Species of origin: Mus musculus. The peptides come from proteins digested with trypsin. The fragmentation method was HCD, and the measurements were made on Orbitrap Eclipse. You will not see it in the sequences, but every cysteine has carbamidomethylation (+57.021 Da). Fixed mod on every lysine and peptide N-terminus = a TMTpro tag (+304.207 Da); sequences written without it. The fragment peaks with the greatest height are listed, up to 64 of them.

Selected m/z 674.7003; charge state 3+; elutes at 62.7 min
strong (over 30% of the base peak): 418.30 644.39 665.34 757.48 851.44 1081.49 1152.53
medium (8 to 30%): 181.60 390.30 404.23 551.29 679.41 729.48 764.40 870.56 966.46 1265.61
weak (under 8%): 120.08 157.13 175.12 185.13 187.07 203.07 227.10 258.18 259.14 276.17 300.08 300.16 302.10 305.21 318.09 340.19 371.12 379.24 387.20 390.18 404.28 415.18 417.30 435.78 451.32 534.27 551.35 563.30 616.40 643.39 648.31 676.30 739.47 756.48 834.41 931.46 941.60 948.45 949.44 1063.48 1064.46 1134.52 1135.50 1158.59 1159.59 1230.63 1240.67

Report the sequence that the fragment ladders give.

At charge 3+, a precursor m/z of 674.7003 gives a neutral mass of 2021.079 Da.

For the y series, read from the C-terminus and start from water plus a proton (19.018):
y1 175.12: +156.10 = R
y2 276.17: +101.05 = T
y3 404.23: +128.06 = Q
y4 551.29: +147.06 = F
y5 665.34: +114.05 = N
y6 764.40: +99.06 = V
y7 851.44: +87.04 = S
y8 966.46: +115.02 = D
y9 1081.49: +115.03 = D
y10 1152.53: +71.04 = A
y11 1265.61: +113.08 = L/I
MH+ - last y ion: 756.48 = a gap that this step does not resolve

b series (read from the N-terminus; start 1.007, a proton):
b1 418.30: +417.29 = L/I with the terminal +304.21
b3 644.39: +226.09 = a gap, perhaps E + P
b4 757.48: +113.09 = L/I
b5 870.56: +113.08 = L/I
b6 941.60: +71.04 = A

The steps fix L{226.09}LLADDSVNFQTR, where a mass stands for residues that they leave open. Read L as L or I.

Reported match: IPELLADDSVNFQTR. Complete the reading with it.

Gap 226.09 -> PE (226.095)
Total: 2021.075 Da calculated, 2021.079 Da from the precursor.

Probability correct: 0.99
Interpreted peaks: {"y1": 175.12, "y2": 276.17, "y3": 404.23, "y4": 551.29, "y5": 665.34, "y6": 764.40, "y7": 851.44, "y8": 966.46, "y9": 1081.49, "y10": 1152.53, "y11": 1265.61, "b1": 418.30, "b3": 644.39, "b4": 757.48, "b5": 870.56, "b6": 941.60, "y2-NH3": 259.14, "y3-NH3": 387.20, "y4-NH3": 534.27, "y5-NH3": 648.31, "y7-NH3": 834.41, "y8-H2O": 948.45, "y8-NH3": 949.44, "y9-H2O": 1063.48, "y9-NH3": 1064.46, "y10-H2O": 1134.52, "y10-NH3": 1135.50, "b4-H2O": 739.47, "b9-H2O": 1240.67, "a1": 390.30, "a3": 616.40, "a4": 729.48, "internal LA-CO": 157.13, "internal LA": 185.13, "internal AD": 187.07, "internal DS": 203.07, "internal PE": 227.10, "internal DDS-H2O": 300.08, "internal LAD": 300.16, "internal ADD": 302.10, "internal DDS": 318.09, "internal PEL": 340.19, "internal NFQ": 390.18, "internal LADD": 415.18, "F immonium": 120.08, "tag ion": 305.21}